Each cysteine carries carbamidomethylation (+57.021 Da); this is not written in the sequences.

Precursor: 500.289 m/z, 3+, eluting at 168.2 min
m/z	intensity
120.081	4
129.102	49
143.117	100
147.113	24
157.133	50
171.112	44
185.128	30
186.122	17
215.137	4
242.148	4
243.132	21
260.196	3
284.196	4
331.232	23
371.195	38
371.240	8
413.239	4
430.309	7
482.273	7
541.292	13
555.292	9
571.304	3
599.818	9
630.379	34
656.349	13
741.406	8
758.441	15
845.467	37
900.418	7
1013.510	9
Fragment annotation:
y1-18: 129.102
a2: 143.117
y1: 147.113
internal-AL-28: 157.133
b2: 171.112
internal-AL: 185.128
internal-LE-28: 215.137
internal-QI: 242.148
internal-LE: 243.132
y2: 260.196
b3: 284.196
y3: 331.232
b4: 413.239
y4: 430.309
b5: 541.292
y11-17^2: 599.818
y6: 630.379
y12-17^2: 656.349
b7: 741.406
y7: 758.441
y8: 845.467
Peptide candidates: {"AVLEQISQEAVALK": "very high, 99%"}
Modified residues: none
Elemental formula: C66H115N17O22
Calculated mass: 1497.8403 Da
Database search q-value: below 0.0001
Source protein: Bifunctional chorismate mutase/prephenate dehydratase (pheA, Q88M06)
Position in protein: 344-357
Organism: Pseudomonas putida
Observed mass: 1497.845 Da
Residues whose order the peaks leave open: A1-V2, E9-A10

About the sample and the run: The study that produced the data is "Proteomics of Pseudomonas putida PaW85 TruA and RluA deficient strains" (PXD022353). Sample species: Pseudomonas putida KT2440. Sample conditions: strain: PaW85 (KT2440 isogenic); material: whole cells; genotype: rluA deletion; medium: M9 glucose + casamino acids; time: mid-log phase. Digestion protease: trypsin. The spectra were recorded on LTQ Orbitrap XL.